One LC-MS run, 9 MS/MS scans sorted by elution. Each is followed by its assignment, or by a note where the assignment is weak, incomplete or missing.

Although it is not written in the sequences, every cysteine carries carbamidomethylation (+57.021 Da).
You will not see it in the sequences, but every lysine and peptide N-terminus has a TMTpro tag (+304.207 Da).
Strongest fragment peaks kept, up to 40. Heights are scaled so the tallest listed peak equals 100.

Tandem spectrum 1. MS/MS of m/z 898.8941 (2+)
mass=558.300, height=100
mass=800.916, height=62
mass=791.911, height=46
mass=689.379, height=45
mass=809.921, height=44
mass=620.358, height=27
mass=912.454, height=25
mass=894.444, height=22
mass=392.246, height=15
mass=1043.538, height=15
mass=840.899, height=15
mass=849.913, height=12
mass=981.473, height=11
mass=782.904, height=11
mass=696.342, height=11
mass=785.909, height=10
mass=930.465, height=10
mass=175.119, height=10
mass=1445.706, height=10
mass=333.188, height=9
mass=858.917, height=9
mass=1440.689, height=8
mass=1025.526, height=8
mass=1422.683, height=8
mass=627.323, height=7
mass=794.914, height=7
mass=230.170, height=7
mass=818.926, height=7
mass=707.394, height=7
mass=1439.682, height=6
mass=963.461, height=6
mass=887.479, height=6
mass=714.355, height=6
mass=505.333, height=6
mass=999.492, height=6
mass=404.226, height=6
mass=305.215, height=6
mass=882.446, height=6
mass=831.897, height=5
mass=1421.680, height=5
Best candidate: SLDS[+79.9663]PTSS[+79.9663]PGAGTR
Confidence: 95%
Interpreted peaks:
- y_1+, 175.119
- y_3+, 333.188
- y_4+, 404.226
- y_6+, 558.300
- b_1+, 392.246
- b_2+, 505.333
- b_3+, 620.358
- y_7-H3PO4+, 627.323
- y_8-H3PO4+, 714.355
- y_10-H3PO4+, 912.454
- b_4-H3PO4+, 689.379
- b_6-H3PO4+, 887.479
- prec-H3PO4++, 849.913
- tag ion, 305.215

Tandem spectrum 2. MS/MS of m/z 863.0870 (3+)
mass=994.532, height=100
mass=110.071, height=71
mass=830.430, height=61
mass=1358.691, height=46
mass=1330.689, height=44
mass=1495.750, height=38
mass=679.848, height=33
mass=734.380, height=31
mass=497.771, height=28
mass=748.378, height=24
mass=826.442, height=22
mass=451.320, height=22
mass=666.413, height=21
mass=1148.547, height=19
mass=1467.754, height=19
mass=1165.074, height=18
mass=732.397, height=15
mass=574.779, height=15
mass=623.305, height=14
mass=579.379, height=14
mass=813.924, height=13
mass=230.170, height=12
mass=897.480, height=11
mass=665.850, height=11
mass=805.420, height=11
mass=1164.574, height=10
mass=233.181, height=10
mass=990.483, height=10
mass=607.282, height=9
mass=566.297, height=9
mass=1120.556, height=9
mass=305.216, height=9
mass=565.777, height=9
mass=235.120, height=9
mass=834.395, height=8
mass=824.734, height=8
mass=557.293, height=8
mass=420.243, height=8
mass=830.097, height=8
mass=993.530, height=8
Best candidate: SRS[+79.9663]DEEASPLHPACSQK
Confidence: 35%
Competing matches: SRSDEEAS[+79.9663]PLHPACSQK [30%]; S[+79.9663]RSDEEASPLHPACSQK [30%]
The peaks do not settle the modification site.
Interpreted peaks under the best match:
- y_1+, 451.320
- y_2+, 579.379
- y_3+, 666.413
- y_4+, 826.442
- y_5+, 897.480
- y_6+, 994.532
- y_6++, 497.771
- y_7++, 566.297
- y_7-H2O++, 557.293
- b_4-H3PO4+, 732.397
- b_6-H3PO4+, 990.483
- b_8-H3PO4+, 1148.547
- b_8-H3PO4++, 574.779
- b_9-H3PO4++, 623.305
- b_10-H3PO4+, 1358.691
- b_10-H3PO4++, 679.848
- b_11-H3PO4+, 1495.750
- b_11-H3PO4++, 748.378
- prec-H3PO4+++, 830.430
- int(HP), 235.120
- Imm-H, 110.071
- tag ion, 305.216

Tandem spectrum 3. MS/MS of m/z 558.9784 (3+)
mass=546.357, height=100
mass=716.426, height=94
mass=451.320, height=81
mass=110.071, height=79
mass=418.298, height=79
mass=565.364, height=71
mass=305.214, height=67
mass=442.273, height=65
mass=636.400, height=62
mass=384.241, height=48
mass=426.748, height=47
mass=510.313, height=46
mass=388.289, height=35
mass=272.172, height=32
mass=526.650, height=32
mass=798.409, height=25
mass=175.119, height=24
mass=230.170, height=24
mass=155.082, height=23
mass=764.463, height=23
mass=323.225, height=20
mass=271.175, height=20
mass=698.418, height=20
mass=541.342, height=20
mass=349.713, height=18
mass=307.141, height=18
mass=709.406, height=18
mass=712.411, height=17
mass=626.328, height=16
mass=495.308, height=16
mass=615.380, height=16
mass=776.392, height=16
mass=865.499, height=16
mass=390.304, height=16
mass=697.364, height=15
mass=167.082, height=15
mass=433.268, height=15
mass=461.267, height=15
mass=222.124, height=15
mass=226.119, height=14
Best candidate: LQS[+79.9663]TPGAANK
Confidence: 50%
Competing matches: LQST[+79.9663]PGAANK [40%]
The peaks do not settle the modification site.
Interpreted peaks under the best match:
- y_1+, 451.320
- y_2+, 565.364
- y_3+, 636.400
- y_5+, 764.463
- b_1+, 418.298
- b_2+, 546.357
- b_3-H3PO4+, 615.380
- b_4-H3PO4+, 716.426
- a_1+, 390.304
- int(PGA), 226.119
- tag ion, 305.214

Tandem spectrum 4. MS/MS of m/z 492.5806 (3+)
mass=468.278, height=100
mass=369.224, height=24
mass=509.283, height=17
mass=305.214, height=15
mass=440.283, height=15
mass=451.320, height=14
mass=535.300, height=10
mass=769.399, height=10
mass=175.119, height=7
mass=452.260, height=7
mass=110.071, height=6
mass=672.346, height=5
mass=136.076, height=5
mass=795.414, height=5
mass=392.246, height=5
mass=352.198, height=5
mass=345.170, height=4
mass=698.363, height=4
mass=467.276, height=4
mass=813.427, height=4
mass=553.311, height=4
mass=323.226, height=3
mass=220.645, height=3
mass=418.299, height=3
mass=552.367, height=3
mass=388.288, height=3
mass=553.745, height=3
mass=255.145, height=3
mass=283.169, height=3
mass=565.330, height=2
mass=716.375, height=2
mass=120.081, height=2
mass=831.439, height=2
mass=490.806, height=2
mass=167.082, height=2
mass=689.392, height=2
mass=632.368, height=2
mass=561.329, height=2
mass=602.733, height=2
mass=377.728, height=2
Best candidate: YPPYTT[+79.9663]PPR
Confidence: 95%
Interpreted peaks:
- y_1+, 175.119
- y_3+, 369.224
- b_1+, 468.278
- b_2+, 565.330
- y_2-NH3+, 255.145
- y_3-NH3+, 352.198
- y_4-H3PO4+, 452.260
- y_5-H3PO4+, 553.311
- y_6-H3PO4+, 716.375
- y_7-H3PO4+, 813.427
- a_1+, 440.283
- Imm-Y, 136.076
- tag ion, 305.214

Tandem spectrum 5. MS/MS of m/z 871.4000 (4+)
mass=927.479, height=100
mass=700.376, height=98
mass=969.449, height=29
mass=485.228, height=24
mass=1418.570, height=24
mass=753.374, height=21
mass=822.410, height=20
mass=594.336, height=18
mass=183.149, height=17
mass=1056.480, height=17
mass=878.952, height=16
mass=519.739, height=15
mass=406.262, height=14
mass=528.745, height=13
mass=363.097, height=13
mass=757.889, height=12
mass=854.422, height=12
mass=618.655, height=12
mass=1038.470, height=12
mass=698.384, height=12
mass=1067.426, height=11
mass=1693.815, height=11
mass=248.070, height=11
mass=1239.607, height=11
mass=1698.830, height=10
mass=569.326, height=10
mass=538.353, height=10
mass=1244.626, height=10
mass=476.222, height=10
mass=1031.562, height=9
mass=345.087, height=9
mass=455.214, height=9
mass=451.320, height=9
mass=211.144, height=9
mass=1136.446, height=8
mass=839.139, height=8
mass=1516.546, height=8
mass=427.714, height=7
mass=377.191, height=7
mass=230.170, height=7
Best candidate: TYS[+79.9663]DTDSCSDIPLEDPDRPVHCSK
Confidence: 95%
Interpreted peaks:
- y_1+, 451.320
- y_2+, 538.353
- y_3+, 698.384
- y_6+, 1031.562
- y_7++, 594.336
- y_9++, 700.376
- y_10++, 757.889
- y_11++, 822.410
- y_12++, 878.952
- y_13++, 927.479
- y_13+++, 618.655
- b_1+, 406.262
- b_2+, 569.326
- b_6+, 1067.426
- b_10+, 1516.546
- b_4-H3PO4+, 753.374
- b_5-H3PO4+, 854.422
- b_6-H3PO4+, 969.449
- b_7-H3PO4+, 1056.480
- b_7-H2O+, 1136.446
- b_10-H3PO4+, 1418.570
- int(IP-CO), 183.149
- int(IP), 211.144
- int(SC), 248.070
- int(DSC-H2O), 345.087
- int(DSC), 363.097
- int(PLED), 455.214

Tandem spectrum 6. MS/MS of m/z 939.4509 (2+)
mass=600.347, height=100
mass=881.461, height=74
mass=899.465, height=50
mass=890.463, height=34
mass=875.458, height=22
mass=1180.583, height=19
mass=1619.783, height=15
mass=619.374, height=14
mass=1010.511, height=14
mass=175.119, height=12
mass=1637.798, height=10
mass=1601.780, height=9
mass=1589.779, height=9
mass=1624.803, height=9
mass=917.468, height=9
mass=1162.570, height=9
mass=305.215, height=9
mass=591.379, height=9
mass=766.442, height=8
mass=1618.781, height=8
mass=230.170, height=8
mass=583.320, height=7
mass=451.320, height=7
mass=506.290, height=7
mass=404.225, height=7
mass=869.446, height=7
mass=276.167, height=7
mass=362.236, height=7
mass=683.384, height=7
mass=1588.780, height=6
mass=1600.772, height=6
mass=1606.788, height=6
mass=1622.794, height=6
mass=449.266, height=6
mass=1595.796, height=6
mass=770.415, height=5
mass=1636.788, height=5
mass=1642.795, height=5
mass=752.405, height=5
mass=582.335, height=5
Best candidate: GSGIFDEST[+79.9663]PVQTR
Confidence: 98%
Interpreted peaks:
- y_1+, 175.119
- y_2+, 276.167
- y_3+, 404.225
- y_5+, 600.347
- b_1+, 362.236
- b_2+, 449.266
- b_3+, 506.290
- b_4+, 619.374
- b_5+, 766.442
- b_6+, 881.461
- b_7+, 1010.511
- y_5-H2O+, 582.335
- y_5-NH3+, 583.320
- y_6-H3PO4+, 683.384
- y_7-H3PO4+, 770.415
- y_8-H3PO4+, 899.465
- b_9-H3PO4+, 1180.583
- a_4+, 591.379
- prec-H3PO4++, 890.463
- tag ion, 305.215

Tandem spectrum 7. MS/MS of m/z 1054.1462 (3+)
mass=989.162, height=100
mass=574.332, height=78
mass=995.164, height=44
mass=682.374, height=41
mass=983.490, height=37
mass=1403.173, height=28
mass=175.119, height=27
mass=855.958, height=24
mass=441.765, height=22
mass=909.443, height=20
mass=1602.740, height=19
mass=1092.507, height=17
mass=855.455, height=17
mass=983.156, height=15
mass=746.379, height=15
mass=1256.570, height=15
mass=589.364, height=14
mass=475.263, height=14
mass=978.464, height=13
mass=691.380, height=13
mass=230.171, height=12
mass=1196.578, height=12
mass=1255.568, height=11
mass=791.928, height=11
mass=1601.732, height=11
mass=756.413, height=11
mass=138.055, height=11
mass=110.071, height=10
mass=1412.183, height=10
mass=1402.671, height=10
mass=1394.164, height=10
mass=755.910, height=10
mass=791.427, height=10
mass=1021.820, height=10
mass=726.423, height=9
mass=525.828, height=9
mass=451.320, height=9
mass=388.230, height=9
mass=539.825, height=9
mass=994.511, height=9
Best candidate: NGLHRPVS[+79.9663]TDFAQYNS[+79.9663]YGDVSGGVR
Confidence: 60%
Competing matches: NGLHRPVST[+79.9663]DFAQYNS[+79.9663]YGDVSGGVR [40%]
The peaks do not settle the modification site.
Interpreted peaks under the best match:
- y_1+, 175.119
- y_4+, 388.230
- y_5+, 475.263
- y_6+, 574.332
- y_8+, 746.379
- y_9+, 909.443
- b_3+, 589.364
- b_4+, 726.423
- b_5++, 441.765
- b_7++, 539.825
- y_10-H3PO4+, 978.464
- y_11-H3PO4+, 1092.507
- y_12-H3PO4+, 1255.568
- y_15-H3PO4+, 1601.732
- b_10-H3PO4++, 682.374
- b_11-H3PO4++, 755.910
- b_12-H3PO4++, 791.427
- b_13-H3PO4++, 855.455
- Imm-H, 110.071
- b_11-H3PO4++ iso1, 756.413
- b_12-H3PO4++ iso1, 791.928
- b_13-H3PO4++ iso1, 855.958
- y_12-H3PO4+ iso1, 1256.570
- y_15-H3PO4+ iso1, 1602.740

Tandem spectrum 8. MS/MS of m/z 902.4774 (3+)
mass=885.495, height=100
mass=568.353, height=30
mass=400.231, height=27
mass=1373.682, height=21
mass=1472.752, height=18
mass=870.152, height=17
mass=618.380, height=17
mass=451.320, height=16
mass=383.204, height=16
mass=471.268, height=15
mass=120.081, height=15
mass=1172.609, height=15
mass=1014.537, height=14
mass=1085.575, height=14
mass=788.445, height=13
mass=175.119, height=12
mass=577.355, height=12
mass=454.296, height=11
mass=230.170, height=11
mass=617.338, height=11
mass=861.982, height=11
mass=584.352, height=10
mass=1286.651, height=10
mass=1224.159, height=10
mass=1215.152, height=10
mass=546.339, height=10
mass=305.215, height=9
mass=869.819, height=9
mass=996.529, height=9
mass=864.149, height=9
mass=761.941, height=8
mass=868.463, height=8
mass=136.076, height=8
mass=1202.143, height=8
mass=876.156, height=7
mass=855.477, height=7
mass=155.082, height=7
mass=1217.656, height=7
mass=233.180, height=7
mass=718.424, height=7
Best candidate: KTS[+79.9663]LDVSNSAEPGFLAPGAR
Confidence: 75%
Competing matches: KT[+79.9663]SLDVSNSAEPGFLAPGAR [25%]
The peaks do not settle the modification site.
Interpreted peaks under the best match:
- y_1+, 175.119
- y_4+, 400.231
- y_5+, 471.268
- y_6+, 584.352
- y_8+, 788.445
- y_9+, 885.495
- y_10+, 1014.537
- y_11+, 1085.575
- y_12+, 1172.609
- y_13+, 1286.651
- y_14+, 1373.682
- y_15+, 1472.752
- b_5++, 617.338
- y_4-NH3+, 383.204
- y_9-NH3+, 868.463
- y_10-H2O+, 996.529
- b_3-H3PO4++, 454.296
- b_5-H3PO4++, 568.353
- b_8-H3PO4++, 718.424
- b_9-H3PO4++, 761.941
- b_11-H3PO4++, 861.982
- prec-H3PO4+++, 869.819
- int(PG), 155.082
- Imm-F, 120.081
- tag ion, 305.215
- prec-H3PO4+++ iso1, 870.152

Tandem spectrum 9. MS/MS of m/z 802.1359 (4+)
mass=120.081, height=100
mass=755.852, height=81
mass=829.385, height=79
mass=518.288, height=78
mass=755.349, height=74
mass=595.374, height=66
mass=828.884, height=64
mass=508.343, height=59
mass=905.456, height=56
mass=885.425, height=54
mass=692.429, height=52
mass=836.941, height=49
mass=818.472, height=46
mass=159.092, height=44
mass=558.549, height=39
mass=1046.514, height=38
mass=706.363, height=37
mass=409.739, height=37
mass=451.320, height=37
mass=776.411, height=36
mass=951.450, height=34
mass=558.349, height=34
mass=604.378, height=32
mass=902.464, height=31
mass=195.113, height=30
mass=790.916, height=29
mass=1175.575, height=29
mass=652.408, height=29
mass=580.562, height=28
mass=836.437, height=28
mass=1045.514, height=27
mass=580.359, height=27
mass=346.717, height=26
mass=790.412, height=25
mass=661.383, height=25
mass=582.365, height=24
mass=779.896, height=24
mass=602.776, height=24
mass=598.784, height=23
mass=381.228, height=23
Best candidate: SGS[+79.9663]PRPTEPTDFLMLFEGS[+79.9663]PSGK
Confidence: 90%
Interpreted peaks:
- y_1+, 451.320
- y_2+, 508.343
- y_3+, 595.374
- y_4+, 692.429
- y_4++, 346.717
- b_8++, 598.784
- b_11++, 755.349
- b_12++, 828.884
- b_13++, 885.425
- y_5-H3PO4++, 381.228
- y_6-H3PO4+, 818.472
- y_6-H3PO4++, 409.739
- b_3-H3PO4+, 518.288
- b_11-H3PO4++, 706.363
- b_12-H3PO4++, 779.896
- b_13-H3PO4++, 836.437
- Imm-F, 120.081
- b_11++ iso1, 755.852
- b_12++ iso1, 829.385
- b_13-H3PO4++ iso1, 836.941

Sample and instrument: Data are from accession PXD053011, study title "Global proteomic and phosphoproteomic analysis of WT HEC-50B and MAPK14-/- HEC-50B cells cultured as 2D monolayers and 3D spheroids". In terms of species, the sample is from Homo sapiens. Sample conditions: strain: HEC-50B; material: cells; time: 12 days culture; extract: phosphopeptides (Fe-NTA enrichment); mixed conditions: wild type and MAPK14 knockout, 2D monolayer and 3D spheroid; fraction: 3. Cleavage enzyme: trypsin. Spectra from Orbitrap Exploris 480, fragmentation method HCD.